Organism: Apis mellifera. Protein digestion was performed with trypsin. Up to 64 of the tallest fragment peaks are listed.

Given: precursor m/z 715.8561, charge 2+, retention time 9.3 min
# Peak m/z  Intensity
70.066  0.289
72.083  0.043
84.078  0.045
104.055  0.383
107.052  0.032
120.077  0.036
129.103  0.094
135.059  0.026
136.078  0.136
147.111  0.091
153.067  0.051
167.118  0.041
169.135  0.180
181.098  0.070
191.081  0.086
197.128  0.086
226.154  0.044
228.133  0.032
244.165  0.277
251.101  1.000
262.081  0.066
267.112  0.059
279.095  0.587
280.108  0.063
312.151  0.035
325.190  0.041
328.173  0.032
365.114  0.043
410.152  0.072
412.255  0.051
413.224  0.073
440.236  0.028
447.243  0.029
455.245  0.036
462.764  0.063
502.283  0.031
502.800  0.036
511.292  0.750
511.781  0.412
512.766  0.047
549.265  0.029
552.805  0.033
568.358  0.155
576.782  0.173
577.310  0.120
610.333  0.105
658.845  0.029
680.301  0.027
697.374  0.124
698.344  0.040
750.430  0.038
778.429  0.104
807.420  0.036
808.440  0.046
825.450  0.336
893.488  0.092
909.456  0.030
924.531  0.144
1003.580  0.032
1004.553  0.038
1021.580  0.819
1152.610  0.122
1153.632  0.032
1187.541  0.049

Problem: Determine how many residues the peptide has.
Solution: A total of 12 residues.

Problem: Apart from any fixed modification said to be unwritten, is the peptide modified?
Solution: No, there is none to report.

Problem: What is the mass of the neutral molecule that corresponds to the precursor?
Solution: That works out to 1429.698 Da: (m/z − 1.00728) × 2.

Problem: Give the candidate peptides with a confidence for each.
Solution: DYMPVQERPAPK
Posterior probability: 0.99
Lower-ranked matches: n/a

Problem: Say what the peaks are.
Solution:
* 70.07 = P immonium
* 72.08 = V immonium
* 84.08 = K-NH3 immonium
* 104.06 = M immonium
* 129.10 = y1-H2O
* 136.08 = Y immonium
* 147.11 = y1
* 169.14 = PV-CO internal
* 197.13 = PV internal
* 226.15 = y2-H2O
* 228.13 = VQ internal
* 244.17 = y2
* 251.10 = a2
* 279.10 = b2
* 325.19 = PVQ internal
* 412.26 = y4
* 413.22 = y7^2
* 462.76 = y8^2
* 502.28 = y9-H2O^2
* 511.29 = y9^2
* 568.36 = y5
* 610.33 = PVQER internal
* 807.42 = y7-H2O
* 808.44 = y7-NH3
* 825.45 = y7
* 924.53 = y8
* 1003.58 = y9-H2O
* 1004.55 = y9-NH3
* 1021.58 = y9
* 1152.61 = y10
* 1153.63 = y10 isotope
* 1187.54 = b10

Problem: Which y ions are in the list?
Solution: y1, y2, y4, y5, y7, y8, y9 and y10.

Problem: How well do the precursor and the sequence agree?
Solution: The deviation from the calculated m/z of 715.8585 is -3.3 ppm.